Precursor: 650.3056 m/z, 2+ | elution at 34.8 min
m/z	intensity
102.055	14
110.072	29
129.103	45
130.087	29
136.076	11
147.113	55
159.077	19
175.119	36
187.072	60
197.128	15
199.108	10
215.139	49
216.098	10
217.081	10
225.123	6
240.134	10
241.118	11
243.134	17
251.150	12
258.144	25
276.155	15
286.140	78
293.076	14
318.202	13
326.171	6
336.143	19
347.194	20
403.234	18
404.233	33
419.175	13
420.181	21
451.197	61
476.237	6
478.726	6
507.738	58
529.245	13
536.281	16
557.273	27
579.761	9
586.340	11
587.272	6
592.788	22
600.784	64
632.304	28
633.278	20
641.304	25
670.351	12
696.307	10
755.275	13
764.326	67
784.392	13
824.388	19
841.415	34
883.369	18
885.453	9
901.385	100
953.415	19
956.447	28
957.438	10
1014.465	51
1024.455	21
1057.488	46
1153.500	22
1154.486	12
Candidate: DAVLHC(+57.02)QEAEK (confidence 0.99)
Elemental formula: C53H86N16O20S; Monoisotopic mass: 1298.5925 Da; Matched intensity: 58%; Neutral mass: 1298.597 Da; Order not shown by the fragments: none
Peak annotations: 102.055 (E immonium), 110.072 (H immonium), 129.103 (y_1-H2O), 130.087 (y_1-NH3), 147.113 (y_1), 159.077 (a_2), 187.072 (b_2), 251.150 (internal-LH), 258.144 (a_3), 276.155 (y_2), 286.140 (b_3), 347.194 (y_3), 451.197 (y_7++), 476.237 (y_4), 507.738 (y_8++), 536.281 (b_5), 557.273 (y_9++), 587.272 (y_5-NH3), 592.788 (y_10++), 641.304 (precursor-H2O++), 696.307 (b_6), 764.326 (y_6), 883.369 (y_7-H2O), 901.385 (y_7), 953.415 (b_8), 1014.465 (y_8), 1024.455 (b_9), 1153.500 (b_10)

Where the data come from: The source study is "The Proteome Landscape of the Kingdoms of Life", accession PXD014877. The protease used was trypsin. Instrument: Q Exactive, HCD.